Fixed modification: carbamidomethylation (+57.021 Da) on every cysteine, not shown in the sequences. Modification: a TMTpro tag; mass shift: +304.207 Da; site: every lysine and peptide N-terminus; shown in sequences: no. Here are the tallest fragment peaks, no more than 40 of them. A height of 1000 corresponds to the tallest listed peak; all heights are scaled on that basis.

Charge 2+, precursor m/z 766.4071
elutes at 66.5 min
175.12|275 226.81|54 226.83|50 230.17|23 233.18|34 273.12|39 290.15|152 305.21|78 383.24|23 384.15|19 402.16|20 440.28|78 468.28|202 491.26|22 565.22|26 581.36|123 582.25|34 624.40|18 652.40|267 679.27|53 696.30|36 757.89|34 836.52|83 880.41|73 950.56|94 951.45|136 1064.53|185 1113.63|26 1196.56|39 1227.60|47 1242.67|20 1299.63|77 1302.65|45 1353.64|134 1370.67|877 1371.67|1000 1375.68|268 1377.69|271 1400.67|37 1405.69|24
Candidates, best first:
#1 YLAIANYEDR, probability 99%
PTMs: only the fixed ones; Bonds covered: 8 of 9; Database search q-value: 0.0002; Residues whose order the peaks leave open: I4-A5
Peak assignments:
175.12|275(y1+) 226.81|54(?) 226.83|50(?) 230.17|23(?) 233.18|34(?) 273.12|39(y2-NH3+) 290.15|152(y2+) 305.21|78(cleaved tag) 383.24|23(?) 384.15|19(?) 402.16|20(y3-NH3+) 440.28|78(a1+) 468.28|202(b1+) 491.26|22(?) 565.22|26(y4-NH3+) 581.36|123(b2+) 582.25|34(y4+) 624.40|18(a3+) 652.40|267(b3+) 679.27|53(y5-NH3+) 696.30|36(y5+) 757.89|34(p-NH3++) 836.52|83(b5+) 880.41|73(y7+) 950.56|94(b6+) 951.45|136(y8+) 1064.53|185(y9+) 1113.63|26(b7+) 1196.56|39(?) 1227.60|47(?) 1242.67|20(b8+) 1299.63|77(?) 1302.65|45(?) 1353.64|134(?) 1370.67|877(?) 1371.67|1000(?) 1375.68|268(?) 1377.69|271(?) 1400.67|37(?) 1405.69|24(?)

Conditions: Digestion of the proteins employed trypsin. Spectra were acquired on Orbitrap Fusion Lumos.